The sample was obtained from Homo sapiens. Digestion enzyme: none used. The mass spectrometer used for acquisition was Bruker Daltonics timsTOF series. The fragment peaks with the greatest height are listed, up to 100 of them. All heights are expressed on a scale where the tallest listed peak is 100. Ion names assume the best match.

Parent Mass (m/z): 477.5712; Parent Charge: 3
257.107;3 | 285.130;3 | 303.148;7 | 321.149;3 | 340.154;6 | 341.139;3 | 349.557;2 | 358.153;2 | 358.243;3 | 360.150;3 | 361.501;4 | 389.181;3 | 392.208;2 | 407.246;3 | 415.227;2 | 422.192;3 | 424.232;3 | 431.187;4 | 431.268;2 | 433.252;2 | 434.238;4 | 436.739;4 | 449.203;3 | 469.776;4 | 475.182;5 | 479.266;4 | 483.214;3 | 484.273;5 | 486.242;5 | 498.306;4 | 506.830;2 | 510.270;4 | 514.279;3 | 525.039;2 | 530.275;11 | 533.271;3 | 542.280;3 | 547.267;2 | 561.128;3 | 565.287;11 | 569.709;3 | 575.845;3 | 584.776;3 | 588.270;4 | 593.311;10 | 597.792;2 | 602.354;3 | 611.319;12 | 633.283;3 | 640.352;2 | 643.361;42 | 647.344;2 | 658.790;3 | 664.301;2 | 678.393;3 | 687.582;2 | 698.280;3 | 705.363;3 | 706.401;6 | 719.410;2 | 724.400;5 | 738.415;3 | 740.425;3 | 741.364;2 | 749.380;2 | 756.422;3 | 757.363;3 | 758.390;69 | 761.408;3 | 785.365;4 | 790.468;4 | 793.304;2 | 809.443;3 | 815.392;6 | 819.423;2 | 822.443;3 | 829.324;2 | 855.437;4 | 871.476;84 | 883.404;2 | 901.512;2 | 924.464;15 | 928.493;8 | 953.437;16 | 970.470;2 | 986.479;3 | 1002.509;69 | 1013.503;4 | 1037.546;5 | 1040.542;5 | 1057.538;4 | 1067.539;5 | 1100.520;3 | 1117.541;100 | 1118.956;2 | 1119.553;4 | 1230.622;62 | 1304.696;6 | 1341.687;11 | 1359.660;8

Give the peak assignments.
285.130 y2-H2O, 303.148 y2, 340.154 internal EID-H2O, 358.153 internal EID, 475.182 internal DMLD, 498.306 internal LDIR, 530.275 y4, 643.361 y5, 741.364 y6-NH3, 758.390 y6, 871.476 y7, 883.404 b8-H2O, 1002.509 y8, 1057.538 b9, 1100.520 y9-NH3, 1117.541 y9, 1230.622 y10, 1359.660 y11

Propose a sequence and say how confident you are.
{"AEIDMLDIRAHF": "near certain"}